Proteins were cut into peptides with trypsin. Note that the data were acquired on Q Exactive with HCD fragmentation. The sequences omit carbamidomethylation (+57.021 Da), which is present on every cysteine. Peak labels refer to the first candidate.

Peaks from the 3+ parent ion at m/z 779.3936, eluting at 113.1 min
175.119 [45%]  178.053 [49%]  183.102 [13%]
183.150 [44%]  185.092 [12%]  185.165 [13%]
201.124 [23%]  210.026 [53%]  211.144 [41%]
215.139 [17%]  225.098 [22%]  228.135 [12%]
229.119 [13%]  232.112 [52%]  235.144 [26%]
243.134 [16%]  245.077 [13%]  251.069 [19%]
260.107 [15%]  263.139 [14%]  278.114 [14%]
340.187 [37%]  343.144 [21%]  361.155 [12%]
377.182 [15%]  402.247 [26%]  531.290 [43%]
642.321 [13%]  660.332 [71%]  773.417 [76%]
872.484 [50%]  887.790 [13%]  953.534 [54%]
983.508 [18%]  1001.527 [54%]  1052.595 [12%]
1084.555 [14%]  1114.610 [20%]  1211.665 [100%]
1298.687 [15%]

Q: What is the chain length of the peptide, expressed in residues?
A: It contains 21 residues.

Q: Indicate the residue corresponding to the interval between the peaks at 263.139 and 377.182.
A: The gap equals 114.043 and corresponds to asparagine (N), which has a residue mass of 114.043.

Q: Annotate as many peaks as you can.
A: 1211.665 [y(10)]; 773.417 [y(6)]; 660.332 [y(5)]; 1001.527 [y(8)]; 872.484 [y(7)]; 175.119 [y(1)]; 183.150 [PL-CO internal]; 531.290 [y(4)]; 211.144 [PL internal]; 340.187 [PLE internal]; 402.247 [y(3)]; 235.144 [a(2)]; 201.124 [EV-CO internal]; 1114.610 [y(9)]; 983.508 [y(8)-H2O]; 215.139 [LE-CO internal]; 243.134 [LE internal]; 377.182 [b(3)]; 278.114 [YN internal]; 263.139 [b(2)]; 642.321 [y(5)-H2O]; 229.119 [EV internal]; 228.135 [VQ internal]; 185.092 [PS internal]

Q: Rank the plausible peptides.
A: VYNFSAGPSAMPLEVLEEVQR
Estimated probability: 99%

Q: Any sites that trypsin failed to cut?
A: No.

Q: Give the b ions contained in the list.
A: b2 and b3.

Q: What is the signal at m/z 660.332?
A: m/z 660.332: y(5), the last 5 residues (EEVQR), charge 1+.